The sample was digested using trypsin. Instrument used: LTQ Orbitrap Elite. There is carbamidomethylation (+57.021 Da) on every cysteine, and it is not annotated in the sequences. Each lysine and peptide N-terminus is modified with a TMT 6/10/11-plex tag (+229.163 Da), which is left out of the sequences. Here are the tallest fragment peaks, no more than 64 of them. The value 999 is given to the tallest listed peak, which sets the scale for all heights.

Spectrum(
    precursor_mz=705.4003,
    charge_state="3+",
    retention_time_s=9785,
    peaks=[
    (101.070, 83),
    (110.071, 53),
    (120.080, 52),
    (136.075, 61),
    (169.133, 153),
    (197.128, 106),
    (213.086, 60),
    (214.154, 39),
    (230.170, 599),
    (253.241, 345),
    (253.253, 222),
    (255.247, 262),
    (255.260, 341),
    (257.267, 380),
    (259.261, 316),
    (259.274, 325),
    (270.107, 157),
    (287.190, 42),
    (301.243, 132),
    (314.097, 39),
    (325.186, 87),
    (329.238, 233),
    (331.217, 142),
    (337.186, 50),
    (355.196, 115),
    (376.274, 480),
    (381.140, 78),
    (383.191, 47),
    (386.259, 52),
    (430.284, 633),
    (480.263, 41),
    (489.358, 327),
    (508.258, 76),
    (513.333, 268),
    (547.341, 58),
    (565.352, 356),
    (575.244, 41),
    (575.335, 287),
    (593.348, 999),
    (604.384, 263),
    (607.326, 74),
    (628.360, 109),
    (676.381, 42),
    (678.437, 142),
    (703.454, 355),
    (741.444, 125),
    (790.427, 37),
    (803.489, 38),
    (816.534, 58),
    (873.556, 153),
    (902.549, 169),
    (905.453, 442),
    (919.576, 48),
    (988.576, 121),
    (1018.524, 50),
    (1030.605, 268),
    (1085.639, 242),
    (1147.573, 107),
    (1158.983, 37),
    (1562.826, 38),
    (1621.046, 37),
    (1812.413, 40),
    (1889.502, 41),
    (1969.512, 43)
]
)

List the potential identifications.
TPFTNDIEIIIDHK
Confidence in the match: 99%

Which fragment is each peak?
230.170 (tag ion), 376.274 (y1), 905.453 (b6), 575.335 (b3), 513.333 (y2), 331.217 (b1), 741.444 (y4), 628.360 (y3), 1147.573 (b8), 547.341 (a3), 110.071 (Imm-H), 120.080 (Imm-F), 676.381 (b4), 575.244 (int. PFTND), 790.427 (b5)

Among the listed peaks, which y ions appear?
y1, y2, y3 and y4.

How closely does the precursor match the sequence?
The mass error is -1.6 ppm, as the calculated m/z is 705.4014.